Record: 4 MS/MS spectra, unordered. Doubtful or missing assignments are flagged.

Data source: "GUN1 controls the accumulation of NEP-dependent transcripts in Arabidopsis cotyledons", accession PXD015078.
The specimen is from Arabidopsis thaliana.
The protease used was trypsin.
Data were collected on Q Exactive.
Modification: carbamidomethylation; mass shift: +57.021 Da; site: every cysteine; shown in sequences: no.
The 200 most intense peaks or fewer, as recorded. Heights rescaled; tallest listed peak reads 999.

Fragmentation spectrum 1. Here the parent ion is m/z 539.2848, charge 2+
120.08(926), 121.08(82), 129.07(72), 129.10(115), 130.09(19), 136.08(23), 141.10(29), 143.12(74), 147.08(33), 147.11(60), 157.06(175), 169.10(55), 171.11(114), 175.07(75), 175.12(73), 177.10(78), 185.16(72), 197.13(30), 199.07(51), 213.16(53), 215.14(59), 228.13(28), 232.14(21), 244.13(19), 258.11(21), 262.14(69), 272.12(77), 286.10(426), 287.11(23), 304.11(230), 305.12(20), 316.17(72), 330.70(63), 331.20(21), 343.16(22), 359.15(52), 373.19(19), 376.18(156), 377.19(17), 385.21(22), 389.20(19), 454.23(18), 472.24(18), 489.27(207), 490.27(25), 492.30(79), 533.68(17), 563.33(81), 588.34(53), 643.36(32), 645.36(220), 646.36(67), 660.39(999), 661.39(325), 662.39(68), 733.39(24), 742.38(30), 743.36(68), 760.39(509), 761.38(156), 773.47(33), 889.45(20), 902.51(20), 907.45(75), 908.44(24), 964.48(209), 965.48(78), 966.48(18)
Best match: LGFN(deam)GVLNDK [0.99]
Neutral mass: 1076.555 Da; Stretches of unproven order: none
Fragment matches: 120.08 imm F, 121.08 imm F isotope, 129.10 y1-H2O, 130.09 y1-NH3, 143.12 a2, 147.11 y1, 171.11 b2, 185.16 int VL-CO, 213.16 int VL, 228.13 int LN, 244.13 y2-H2O, 262.14 y2, 272.12 int N(deam)GV, 343.16 int LND, 359.15 y3-NH3, 376.18 y3, 377.19 y3 isotope, 385.21 int N(deam)GVL, 454.23 y8^2+, 472.24 y4-NH3, 489.27 y4, 490.27 y4 isotope, 588.34 y5, 645.36 y6, 646.36 y6 isotope, 742.38 y7-H2O, 743.36 y7-NH3, 760.39 y7, 889.45 y8-H2O, 907.45 y8, 964.48 y9, 965.48 y9 isotope, 966.48 y9 2nd isotope

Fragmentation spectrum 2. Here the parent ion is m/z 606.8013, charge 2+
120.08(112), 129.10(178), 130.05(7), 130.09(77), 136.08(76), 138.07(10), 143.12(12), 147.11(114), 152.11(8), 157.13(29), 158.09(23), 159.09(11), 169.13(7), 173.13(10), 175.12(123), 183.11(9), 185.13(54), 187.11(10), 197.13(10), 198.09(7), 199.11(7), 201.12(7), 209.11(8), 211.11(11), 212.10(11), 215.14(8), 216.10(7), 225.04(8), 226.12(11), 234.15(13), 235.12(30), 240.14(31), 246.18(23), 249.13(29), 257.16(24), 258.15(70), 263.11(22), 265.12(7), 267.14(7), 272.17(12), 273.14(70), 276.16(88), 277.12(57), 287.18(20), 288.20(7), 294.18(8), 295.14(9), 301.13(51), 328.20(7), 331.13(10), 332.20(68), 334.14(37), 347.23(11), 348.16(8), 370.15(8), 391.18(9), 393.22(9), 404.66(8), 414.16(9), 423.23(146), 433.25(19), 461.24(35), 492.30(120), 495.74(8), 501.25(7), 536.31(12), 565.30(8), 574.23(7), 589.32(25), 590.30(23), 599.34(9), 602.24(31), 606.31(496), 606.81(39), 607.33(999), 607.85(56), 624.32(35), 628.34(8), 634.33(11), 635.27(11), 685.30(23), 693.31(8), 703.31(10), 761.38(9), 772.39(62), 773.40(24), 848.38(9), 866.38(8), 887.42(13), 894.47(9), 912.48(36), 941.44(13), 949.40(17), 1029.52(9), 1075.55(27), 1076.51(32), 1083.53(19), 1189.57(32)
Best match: HYSVS(fo)TYTVK [0.60]; or HYSVST(fo)YTVK [0.20]; or HYS(fo)VSTYTVK [0.05]
Localization is not certain.
Neutral mass: 1211.588 Da
Fragment matches for the leading candidate: 129.10 y1-H2O, 130.09 y1-NH3, 136.08 imm Y, 147.11 y1, 246.18 y2, 273.14 a2, 301.13 b2, 347.23 y3, 370.15 b3-H2O, 685.30 b6-H2O, 703.31 b6, 848.38 b7-H2O, 866.38 b7, 894.47 y8-H2O, 912.48 y8, 1075.55 y9

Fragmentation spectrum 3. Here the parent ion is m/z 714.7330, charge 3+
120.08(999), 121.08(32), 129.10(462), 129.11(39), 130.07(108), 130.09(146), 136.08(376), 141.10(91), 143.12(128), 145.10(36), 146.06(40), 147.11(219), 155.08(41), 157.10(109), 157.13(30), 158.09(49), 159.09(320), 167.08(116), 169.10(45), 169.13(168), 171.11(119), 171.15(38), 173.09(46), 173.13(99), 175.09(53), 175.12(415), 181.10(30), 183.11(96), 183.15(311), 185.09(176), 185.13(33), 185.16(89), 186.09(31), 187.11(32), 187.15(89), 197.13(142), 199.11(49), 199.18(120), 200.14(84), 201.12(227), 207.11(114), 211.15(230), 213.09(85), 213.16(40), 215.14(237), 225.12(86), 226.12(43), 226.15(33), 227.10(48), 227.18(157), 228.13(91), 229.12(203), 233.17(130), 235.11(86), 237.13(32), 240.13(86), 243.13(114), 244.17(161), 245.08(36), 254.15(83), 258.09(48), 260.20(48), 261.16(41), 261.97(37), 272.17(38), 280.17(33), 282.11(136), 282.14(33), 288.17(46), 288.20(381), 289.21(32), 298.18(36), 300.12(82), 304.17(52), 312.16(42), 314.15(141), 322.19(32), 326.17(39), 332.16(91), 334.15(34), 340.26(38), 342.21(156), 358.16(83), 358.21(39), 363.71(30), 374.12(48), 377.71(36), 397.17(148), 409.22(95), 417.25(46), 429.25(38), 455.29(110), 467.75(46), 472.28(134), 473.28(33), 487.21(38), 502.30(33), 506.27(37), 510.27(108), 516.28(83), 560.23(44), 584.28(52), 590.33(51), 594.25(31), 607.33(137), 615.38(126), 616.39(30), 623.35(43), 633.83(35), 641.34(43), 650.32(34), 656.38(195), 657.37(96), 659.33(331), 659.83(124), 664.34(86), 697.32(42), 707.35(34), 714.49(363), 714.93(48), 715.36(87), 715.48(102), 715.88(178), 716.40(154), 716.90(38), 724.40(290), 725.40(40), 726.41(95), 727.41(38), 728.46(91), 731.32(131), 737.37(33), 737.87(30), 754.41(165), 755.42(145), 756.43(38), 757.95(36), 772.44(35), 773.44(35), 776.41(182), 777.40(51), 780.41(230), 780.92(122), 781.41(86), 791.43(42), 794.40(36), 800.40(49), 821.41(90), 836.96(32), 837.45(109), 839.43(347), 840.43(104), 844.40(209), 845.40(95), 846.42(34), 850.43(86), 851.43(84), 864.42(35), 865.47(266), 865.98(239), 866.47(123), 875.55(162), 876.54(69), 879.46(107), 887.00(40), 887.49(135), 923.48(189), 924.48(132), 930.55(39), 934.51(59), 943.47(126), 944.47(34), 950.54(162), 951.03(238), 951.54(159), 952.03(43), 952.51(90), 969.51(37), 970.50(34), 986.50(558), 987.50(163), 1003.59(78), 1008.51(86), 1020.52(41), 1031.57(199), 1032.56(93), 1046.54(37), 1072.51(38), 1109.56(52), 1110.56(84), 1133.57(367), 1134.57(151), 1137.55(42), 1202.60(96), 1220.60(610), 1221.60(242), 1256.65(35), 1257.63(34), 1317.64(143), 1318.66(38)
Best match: RLAHEFPTWQFLLVDLR picked at isotope +1 [0.90]
Neutral mass: 2141.177 Da (M+1 peak); Stretches of unproven order: R1-E5, P7-T8, V14-D15
Fragment matches: 120.08 imm F, 121.08 imm F isotope, 129.11 a1, 158.09 y1-NH3, 159.09 imm W, 175.12 y1, 243.13 y4-NH3^2+, 288.20 y2, 289.21 y2 isotope, 304.17 b5^2+, 377.71 b6^2+, 467.75 b8-H2O^2+, 502.30 y4, 607.33 b5, 615.38 y5, 616.39 y5 isotope, 633.83 b10^2+, 707.35 b11^2+, 726.41 a6, 727.41 a6 isotope, 728.46 y6, 737.37 b6-NH3, 754.41 b6, 875.55 y7, 934.51 b8-H2O, 952.51 b8, 1003.59 y8

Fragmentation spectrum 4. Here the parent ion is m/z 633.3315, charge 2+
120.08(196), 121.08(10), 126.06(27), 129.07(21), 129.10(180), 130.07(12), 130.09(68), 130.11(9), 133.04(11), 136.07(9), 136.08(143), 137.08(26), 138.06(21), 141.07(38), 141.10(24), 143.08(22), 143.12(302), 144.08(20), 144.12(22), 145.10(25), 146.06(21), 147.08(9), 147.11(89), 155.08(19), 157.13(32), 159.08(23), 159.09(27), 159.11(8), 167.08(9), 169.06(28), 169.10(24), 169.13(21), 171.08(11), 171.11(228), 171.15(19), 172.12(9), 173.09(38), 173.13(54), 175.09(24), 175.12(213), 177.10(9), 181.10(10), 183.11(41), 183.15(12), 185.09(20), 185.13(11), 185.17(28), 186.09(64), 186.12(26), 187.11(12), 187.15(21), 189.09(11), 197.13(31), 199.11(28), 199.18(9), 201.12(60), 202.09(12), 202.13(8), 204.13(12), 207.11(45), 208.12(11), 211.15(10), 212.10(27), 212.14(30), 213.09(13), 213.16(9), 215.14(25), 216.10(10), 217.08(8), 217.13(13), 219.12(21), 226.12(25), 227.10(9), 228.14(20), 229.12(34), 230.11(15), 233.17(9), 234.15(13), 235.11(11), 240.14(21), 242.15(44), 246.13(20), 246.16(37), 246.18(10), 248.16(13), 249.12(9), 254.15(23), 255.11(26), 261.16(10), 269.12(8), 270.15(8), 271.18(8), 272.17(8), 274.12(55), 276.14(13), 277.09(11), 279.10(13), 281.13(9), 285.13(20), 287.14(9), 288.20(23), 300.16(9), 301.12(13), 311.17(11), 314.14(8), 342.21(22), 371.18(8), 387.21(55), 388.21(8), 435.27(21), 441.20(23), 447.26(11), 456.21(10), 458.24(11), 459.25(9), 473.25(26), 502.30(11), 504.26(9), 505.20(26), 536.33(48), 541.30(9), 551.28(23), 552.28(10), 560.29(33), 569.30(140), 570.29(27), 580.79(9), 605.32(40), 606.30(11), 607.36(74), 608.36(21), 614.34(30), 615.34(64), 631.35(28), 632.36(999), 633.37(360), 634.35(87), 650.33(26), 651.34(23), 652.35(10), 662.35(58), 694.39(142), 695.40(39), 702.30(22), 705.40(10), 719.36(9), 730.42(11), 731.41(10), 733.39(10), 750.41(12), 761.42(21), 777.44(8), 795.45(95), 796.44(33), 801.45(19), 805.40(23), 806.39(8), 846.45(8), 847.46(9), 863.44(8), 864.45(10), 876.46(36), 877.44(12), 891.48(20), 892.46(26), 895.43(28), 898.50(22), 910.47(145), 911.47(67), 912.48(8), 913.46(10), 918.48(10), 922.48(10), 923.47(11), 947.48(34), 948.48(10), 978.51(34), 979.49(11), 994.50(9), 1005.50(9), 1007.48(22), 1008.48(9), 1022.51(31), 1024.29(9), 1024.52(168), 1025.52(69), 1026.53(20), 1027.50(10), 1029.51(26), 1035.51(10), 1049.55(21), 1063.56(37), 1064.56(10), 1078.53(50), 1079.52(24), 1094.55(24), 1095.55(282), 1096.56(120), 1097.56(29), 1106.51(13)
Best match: AVANS(fo)TSATFLR [0.90]
Neutral mass: 1264.648 Da; Stretches of unproven order: A1-V2
Fragment matches: 120.08 imm F, 121.08 imm F isotope, 141.07 int SA-H2O, 143.12 a2, 144.12 a2 isotope, 145.10 int AT-CO, 155.08 int AT-H2O, 159.08 int SA, 171.08 int TS-H2O, 171.11 b2, 172.12 b2 isotope, 173.09 int AT, 175.12 y1, 186.09 int AN, 189.09 int TS, 217.08 int S(fo)T, 233.17 int FL-CO, 242.15 b3, 249.12 int TF, 261.16 int FL, 271.18 y2-NH3, 288.20 y2, 301.12 int ANS(fo), 435.27 y3, 536.33 y4, 607.36 y5, 608.36 y5 isotope, 694.39 y6, 695.40 y6 isotope, 777.44 y7-H2O, 795.45 y7, 892.46 y8-H2O, 910.47 y8, 911.47 y8 isotope, 912.48 y8 2nd isotope, 1007.48 y9-NH3, 1008.48 y9-NH3 isotope, 1024.52 y9, 1025.52 y9 isotope, 1026.53 y9 2nd isotope, 1078.53 y10-NH3, 1079.52 y10-NH3 isotope, 1095.55 y10, 1096.56 y10 isotope, 1097.56 y10 2nd isotope